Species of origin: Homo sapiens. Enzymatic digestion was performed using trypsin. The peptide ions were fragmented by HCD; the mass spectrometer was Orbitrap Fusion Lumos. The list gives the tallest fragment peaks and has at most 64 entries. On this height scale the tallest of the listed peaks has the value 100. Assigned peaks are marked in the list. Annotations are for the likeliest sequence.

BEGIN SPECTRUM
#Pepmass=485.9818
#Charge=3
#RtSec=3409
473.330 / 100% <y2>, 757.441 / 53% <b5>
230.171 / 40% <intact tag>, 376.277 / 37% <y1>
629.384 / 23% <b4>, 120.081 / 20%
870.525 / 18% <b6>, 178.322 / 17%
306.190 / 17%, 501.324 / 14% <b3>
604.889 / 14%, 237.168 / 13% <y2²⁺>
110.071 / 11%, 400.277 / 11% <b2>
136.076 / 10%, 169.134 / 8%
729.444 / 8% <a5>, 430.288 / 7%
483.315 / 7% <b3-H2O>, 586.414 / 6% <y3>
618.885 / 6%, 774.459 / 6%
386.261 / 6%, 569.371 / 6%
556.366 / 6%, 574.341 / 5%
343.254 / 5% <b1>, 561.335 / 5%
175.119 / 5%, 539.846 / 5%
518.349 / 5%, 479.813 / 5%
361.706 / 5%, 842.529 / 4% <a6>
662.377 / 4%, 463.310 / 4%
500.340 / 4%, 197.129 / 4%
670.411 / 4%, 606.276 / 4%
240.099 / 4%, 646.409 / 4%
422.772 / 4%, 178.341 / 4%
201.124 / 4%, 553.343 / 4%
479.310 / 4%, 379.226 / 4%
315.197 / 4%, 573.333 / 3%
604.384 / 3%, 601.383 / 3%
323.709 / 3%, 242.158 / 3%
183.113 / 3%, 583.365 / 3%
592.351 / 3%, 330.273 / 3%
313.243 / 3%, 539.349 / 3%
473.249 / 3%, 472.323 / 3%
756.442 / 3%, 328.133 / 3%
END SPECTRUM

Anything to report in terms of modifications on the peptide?
Yes; a TMT 6/10/11-plex tag on the N-terminus and a TMT 6/10/11-plex tag on K9.

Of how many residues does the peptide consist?
9 residues long.

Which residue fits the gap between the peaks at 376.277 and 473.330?
Observed 97.053, residue mass 97.053, matched to proline (P).

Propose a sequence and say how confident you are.
1) [TMT6plex]-LGTQQLIPK[TMT6plex] (0.99)

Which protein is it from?
Rho guanine nucleotide exchange factor 16 (ARHGEF16, Q5VV41), residues 83 to 91.

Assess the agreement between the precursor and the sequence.
Theory gives m/z 485.9815; the error is then +0.6 ppm.

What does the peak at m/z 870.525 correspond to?
Assignment for m/z 870.525: b6, i.e. the first 6 residues (LGTQQL), charge 1+.

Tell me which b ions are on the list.
b1, b2, b3, b4, b5 and b6.